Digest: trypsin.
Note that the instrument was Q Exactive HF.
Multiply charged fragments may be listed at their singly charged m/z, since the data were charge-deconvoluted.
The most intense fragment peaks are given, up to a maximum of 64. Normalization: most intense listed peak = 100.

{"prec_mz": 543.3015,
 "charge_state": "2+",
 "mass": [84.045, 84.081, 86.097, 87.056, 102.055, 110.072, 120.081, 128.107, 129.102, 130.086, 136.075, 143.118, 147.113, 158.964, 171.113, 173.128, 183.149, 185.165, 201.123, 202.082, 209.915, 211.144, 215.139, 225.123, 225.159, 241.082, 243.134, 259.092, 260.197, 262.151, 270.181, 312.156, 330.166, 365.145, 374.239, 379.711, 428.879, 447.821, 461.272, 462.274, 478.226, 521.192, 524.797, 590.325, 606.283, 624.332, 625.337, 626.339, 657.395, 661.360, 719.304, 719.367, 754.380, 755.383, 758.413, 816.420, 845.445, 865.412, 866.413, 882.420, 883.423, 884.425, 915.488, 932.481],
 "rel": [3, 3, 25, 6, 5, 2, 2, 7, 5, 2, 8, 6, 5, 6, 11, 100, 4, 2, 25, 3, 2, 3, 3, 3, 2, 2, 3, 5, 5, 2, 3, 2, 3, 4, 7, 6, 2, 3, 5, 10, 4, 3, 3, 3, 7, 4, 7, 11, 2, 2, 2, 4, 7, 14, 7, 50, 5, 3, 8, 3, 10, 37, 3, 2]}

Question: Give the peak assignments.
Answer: y2 262.151, y4 478.226, y5 606.283, y6 719.367, y7 816.420, y8 915.488, b2 171.113, b3 270.181, a2 143.118, Imm-E-18 84.045, Imm-L/I 86.097, Imm-E 102.055

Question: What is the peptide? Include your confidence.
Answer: GIVPLQSESR [firm]

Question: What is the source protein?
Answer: Uncharacterized protein (NVIE_008930, A0A060HNH5), residues 412 to 421.